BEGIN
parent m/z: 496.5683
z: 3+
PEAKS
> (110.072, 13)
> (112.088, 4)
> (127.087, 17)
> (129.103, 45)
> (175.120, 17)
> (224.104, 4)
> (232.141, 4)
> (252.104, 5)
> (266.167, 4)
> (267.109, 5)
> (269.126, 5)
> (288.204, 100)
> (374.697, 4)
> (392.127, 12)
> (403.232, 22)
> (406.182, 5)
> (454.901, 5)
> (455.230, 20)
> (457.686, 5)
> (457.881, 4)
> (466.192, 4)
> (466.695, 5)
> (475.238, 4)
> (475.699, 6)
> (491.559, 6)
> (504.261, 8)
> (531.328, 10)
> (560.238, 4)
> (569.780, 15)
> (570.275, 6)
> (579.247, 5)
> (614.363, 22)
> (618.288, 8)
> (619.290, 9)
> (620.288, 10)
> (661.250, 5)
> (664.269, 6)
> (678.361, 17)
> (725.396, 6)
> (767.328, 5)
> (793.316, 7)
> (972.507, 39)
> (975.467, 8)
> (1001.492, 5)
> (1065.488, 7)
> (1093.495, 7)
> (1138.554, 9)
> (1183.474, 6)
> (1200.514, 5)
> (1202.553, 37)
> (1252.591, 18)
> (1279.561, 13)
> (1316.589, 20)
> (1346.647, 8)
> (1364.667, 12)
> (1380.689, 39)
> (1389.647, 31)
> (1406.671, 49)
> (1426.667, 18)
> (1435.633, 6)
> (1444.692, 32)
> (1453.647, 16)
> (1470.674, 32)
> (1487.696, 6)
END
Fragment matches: y1 +R 175.120 | y2 +L 288.204 | y3 +D 403.232 | y4 +K 531.328 | y4++ 266.167 | y5 +M(ox) 678.361 | y8 +EEE 1065.488 | y9 +H 1202.553 | y10 +N 1316.589 | y5-CH4SO 614.363 | y8-CH4SO 1001.492 | y9-CH4SO 1138.554 | y10-CH4SO 1252.591 | b2-NH3 269.126 | b3-NH3 406.182 | b5-NH3 664.269 | b6-NH3 793.316 | b9-NH3 1183.474 | parent-CH4SO+++ 475.238 | parent 1487.696 | Imm-H 110.072 | Imm-R-NH3 112.088
Peptide call: K(carb)NHEEEM(ox)KDLR, toss-up; (carb)-KNHEEEM(ox)KDLR, long shot
Measured neutral mass: 1486.683 Da

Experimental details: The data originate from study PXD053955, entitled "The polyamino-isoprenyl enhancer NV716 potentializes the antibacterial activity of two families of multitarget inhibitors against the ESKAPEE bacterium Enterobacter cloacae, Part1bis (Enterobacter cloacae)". The sample derives from Enterobacter cloacae. Experimental condition: strain: ATCC 23355; material: cell lysate; extract: streptavidin enrichment of click-labelled proteins. The protease here was trypsin. The mass spectrometer used for acquisition was Q Exactive Plus. Processing: isotope clusters collapsed and converted to charge 1; other peaks left as measured.